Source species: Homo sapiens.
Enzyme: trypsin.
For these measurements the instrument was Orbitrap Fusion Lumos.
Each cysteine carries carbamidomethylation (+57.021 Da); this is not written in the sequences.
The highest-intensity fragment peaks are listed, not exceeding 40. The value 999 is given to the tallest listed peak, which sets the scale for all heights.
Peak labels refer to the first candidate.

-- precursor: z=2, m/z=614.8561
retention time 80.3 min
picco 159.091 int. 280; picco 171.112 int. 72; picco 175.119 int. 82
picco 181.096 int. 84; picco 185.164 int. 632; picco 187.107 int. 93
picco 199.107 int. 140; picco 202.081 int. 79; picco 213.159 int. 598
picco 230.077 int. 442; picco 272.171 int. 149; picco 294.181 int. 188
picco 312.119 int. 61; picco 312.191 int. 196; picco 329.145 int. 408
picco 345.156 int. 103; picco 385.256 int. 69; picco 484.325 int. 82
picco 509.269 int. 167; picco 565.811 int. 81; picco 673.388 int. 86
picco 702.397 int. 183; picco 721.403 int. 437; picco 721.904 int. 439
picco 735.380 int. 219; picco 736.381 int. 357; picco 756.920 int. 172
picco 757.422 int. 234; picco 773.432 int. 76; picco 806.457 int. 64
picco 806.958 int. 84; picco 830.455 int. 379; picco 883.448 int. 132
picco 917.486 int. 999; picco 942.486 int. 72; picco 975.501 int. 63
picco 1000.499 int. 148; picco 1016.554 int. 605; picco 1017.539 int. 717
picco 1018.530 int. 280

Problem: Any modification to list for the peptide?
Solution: None.

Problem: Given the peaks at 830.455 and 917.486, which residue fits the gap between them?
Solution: They sit 87.031 apart, and that matches serine (S) (residue mass 87.032).

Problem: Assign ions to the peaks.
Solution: 175.119: y1 | 272.171: y2 | 385.256: y3 | 484.325: y4 | 702.397: y6 | 773.432: y7 | 830.455: y8 | 917.486: y9 | 1016.554: y10 | 213.159: b2 | 185.164: a2

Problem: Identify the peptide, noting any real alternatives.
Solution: VLVSGASMVLPR
Match probability: 99%
Next best: none

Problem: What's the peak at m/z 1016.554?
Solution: m/z 1016.554 is y10: the last 10 residues (VSGASMVLPR), charge 1+.

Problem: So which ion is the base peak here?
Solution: m/z 917.486 is y9: the last 9 residues (SGASMVLPR), charge 1+.

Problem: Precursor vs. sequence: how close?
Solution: The calculated m/z comes out at 614.8577, for an error of -2.7 ppm.

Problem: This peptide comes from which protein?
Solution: GPI ethanolamine phosphate transferase 3, catalytic subunit (PIGO, Q8TEQ8), residues 734 to 745.